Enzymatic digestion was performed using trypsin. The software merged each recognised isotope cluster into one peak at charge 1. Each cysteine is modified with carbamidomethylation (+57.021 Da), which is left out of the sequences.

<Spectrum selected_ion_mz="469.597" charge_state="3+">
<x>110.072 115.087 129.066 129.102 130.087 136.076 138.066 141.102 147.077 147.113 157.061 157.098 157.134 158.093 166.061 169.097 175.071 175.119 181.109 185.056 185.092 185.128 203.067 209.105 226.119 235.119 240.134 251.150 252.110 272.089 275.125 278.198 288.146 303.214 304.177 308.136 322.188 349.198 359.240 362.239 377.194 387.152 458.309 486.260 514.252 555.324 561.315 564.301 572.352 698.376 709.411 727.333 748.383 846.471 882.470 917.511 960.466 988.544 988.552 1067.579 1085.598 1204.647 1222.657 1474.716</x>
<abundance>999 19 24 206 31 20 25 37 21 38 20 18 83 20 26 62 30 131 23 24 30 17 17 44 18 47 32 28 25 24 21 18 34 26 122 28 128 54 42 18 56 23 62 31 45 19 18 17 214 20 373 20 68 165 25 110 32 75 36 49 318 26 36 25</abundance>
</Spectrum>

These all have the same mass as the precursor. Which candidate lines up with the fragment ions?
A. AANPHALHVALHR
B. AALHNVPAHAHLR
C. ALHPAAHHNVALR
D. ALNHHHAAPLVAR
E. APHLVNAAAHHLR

ALHPAAHHNVALR, candidate C.

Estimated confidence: firm
Peak labels:
immonium H: 110.07
y(6): 709.41
y(10): 1085.60
y(5): 572.35
y(7): 846.47
y(1): 175.12
b(3): 322.19
b(3)-H2O: 304.18
y(8): 917.51
a(2): 157.13
y(9): 988.54
y(4): 458.31
int(PA): 169.10
int(HPAA): 377.19
int(HP): 235.12
int(PAAHH): 514.25
int(AH): 209.11
y(3): 359.24
int(PA-CO): 141.10
y(11): 1222.66
int(PAA): 240.13
y(9)-NH3++: 486.26
int(LH): 251.15
int(HN): 252.11
int(AH-CO): 181.11
int(HH): 275.13
y(1)-NH3: 158.09
b(7): 698.38
y(5)-NH3: 555.32
b(6): 561.32
b(2): 185.13